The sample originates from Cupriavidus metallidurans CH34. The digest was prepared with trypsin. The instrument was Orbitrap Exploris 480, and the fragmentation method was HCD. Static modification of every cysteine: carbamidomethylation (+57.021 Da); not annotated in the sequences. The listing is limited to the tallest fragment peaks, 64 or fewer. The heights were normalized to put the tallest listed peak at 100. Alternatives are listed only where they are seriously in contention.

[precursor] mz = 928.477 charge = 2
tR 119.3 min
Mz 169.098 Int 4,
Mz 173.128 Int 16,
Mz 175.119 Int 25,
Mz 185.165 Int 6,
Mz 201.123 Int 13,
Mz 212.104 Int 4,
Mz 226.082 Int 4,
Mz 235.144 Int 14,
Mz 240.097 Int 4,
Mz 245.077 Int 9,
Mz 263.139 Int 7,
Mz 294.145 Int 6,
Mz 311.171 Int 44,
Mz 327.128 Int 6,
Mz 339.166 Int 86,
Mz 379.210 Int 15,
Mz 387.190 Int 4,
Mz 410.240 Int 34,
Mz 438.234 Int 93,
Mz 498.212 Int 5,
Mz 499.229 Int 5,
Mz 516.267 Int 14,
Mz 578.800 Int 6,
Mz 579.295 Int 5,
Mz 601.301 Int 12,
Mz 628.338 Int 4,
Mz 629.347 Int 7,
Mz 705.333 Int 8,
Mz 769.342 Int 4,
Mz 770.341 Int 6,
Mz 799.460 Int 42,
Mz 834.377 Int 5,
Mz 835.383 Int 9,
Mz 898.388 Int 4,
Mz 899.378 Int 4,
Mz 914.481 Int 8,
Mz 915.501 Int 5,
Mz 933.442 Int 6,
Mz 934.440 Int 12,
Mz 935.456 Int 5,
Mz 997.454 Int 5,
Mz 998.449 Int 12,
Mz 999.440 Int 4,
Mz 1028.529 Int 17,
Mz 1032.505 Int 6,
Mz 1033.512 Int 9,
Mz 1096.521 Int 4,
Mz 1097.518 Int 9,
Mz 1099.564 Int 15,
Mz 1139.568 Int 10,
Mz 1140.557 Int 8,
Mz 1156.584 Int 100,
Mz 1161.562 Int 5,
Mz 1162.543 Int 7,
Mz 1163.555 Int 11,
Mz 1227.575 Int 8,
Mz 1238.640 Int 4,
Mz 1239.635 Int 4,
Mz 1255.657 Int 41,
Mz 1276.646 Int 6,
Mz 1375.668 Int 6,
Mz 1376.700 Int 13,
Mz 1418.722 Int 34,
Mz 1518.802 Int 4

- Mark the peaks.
  175.12 -> y1+ | 379.21 -> y3+ | 516.27 -> y4+ | 629.35 -> y5+ | 799.46 -> y7+ | 914.48 -> y8+ | 1028.53 -> y9+ | 1099.56 -> y10+ | 1156.58 -> y11+ | 578.80 -> y11++ | 1255.66 -> y12+ | 628.34 -> y12++ | 1418.72 -> y13+ | 226.08 -> b2+ | 339.17 -> b3+ | 438.23 -> b4+ | 601.30 -> b5+ | 1139.57 -> y11-NH3+ | 1238.64 -> y12-NH3+ | 311.17 -> a3+ | 410.24 -> a4+ | 235.14 -> int(VY-CO) | 263.14 -> int(VY) | 1239.64 -> y12-NH3+ iso1

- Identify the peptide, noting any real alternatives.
  [-17.0265]-QNIVYVGANDGLLHGFR
Est. probability: 0.99

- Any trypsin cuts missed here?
  No missed sites.

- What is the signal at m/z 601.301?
  At m/z 601.301 the ion is b5+, which denotes the first 5 residues (QNIVY), charge 1+.

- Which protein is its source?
  Type-4 fimbrial biogenesis pilY1-related protein (Rmet_0192, Q1LRZ8), residues 582 to 598.

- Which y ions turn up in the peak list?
  y1, y3, y4, y5, y7, y8, y9, y10, y11, y12 and y13.